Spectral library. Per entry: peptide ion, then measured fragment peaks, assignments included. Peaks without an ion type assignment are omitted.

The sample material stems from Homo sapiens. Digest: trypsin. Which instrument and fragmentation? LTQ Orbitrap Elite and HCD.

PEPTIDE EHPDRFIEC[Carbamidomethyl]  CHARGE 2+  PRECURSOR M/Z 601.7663
120.080 (int. 1) = Imm-F
133.043 (int. 2) = Imm-C(cam)
179.048 (int. 9) = y1
239.114 (int. 10) = a2
249.098 (int. 31) = b2-18
267.109 (int. 37) = b2
290.080 (int. 6) = y2-18
369.188 (int. 2) = internal PDR
503.736 (int. 2) = b8-18^2
537.243 (int. 4) = y8^2
724.344 (int. 7) = y5
758.383 (int. 10) = internal PDRFIE
764.347 (int. 2) = b6-18
839.369 (int. 3) = y6
867.442 (int. 1) = a7
877.433 (int. 2) = b7-18
895.445 (int. 2) = b7
918.408 (int. 2) = y7-18
919.405 (int. 2) = y7-17
936.423 (int. 100) = y7
1006.476 (int. 2) = b8-18
1024.484 (int. 2) = b8
Assignment confidence: confident

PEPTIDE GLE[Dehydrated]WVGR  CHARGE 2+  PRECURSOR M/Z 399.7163
143.118 (int. 78) = a2
158.092 (int. 8) = y1-17
159.091 (int. 11) = Imm-W
171.112 (int. 10) = b2
175.119 (int. 15) = y1
215.113 (int. 11) = y2-17
232.140 (int. 24) = y2
250.635 (int. 4) = y4-17^2
264.137 (int. 3) = b3-18
282.144 (int. 6) = b3
298.118 (int. 3) = internal E[Dehydrated]W
314.182 (int. 6) = y3-17
331.208 (int. 30) = y3
343.175 (int. 6) = internal WVG
391.205 (int. 4) = precursor-17^2
397.186 (int. 2) = internal E[Dehydrated]WV
440.228 (int. 4) = a4
468.223 (int. 4) = b4
500.262 (int. 10) = y4-17
517.287 (int. 19) = y4
624.319 (int. 3) = b6
628.319 (int. 100) = y5
Assignment confidence: fairly confident

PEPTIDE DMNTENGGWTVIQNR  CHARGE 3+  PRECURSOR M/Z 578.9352
158.092 (int. 3) = y1-17
159.091 (int. 44) = Imm-W
173.128 (int. 17) = internal TV-28
175.118 (int. 10) = y1
185.164 (int. 6) = internal VI-28
188.102 (int. 5) = internal NT-28
198.087 (int. 5) = internal NT-18
201.124 (int. 6) = internal TV
213.159 (int. 3) = internal VI
216.096 (int. 7) = internal NT
219.080 (int. 42) = a2
242.149 (int. 3) = internal IQ
247.075 (int. 11) = b2
265.656 (int. 4) = y4^2
272.135 (int. 6) = y2-17
289.162 (int. 12) = y2
361.115 (int. 5) = b3
400.194 (int. 9) = y3-17
417.220 (int. 41) = y3
444.152 (int. 4) = b4-18
462.162 (int. 4) = b4
513.275 (int. 5) = y4-17
530.304 (int. 100) = y4
573.197 (int. 5) = b5-18
629.372 (int. 52) = y5
730.420 (int. 53) = y6
802.268 (int. 5) = b8-17
916.506 (int. 7) = y7
973.511 (int. 4) = y8
1030.540 (int. 5) = y9
1144.592 (int. 4) = y10
Assignment confidence: confident

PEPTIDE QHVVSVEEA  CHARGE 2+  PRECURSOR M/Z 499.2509
159.113 (int. 17) = internal VS-28
187.107 (int. 8) = internal VS
201.087 (int. 100) = y2-18
219.097 (int. 10) = y2
241.082 (int. 30) = internal EE-18
248.115 (int. 15) = b2-18
249.098 (int. 30) = b2-17
259.092 (int. 18) = internal EE
266.125 (int. 29) = b2
330.129 (int. 8) = y3-18
347.182 (int. 11) = b3-18
348.167 (int. 24) = b3-17
365.193 (int. 37) = b3
446.251 (int. 14) = b4-18
447.235 (int. 18) = b4-17
464.261 (int. 17) = b4
533.282 (int. 28) = b5-18
534.271 (int. 15) = b5-17
551.291 (int. 23) = b5
632.349 (int. 29) = b6-18
650.361 (int. 22) = b6
761.395 (int. 16) = b7-18
762.377 (int. 12) = b7-17
779.403 (int. 22) = b7
Assignment confidence: confident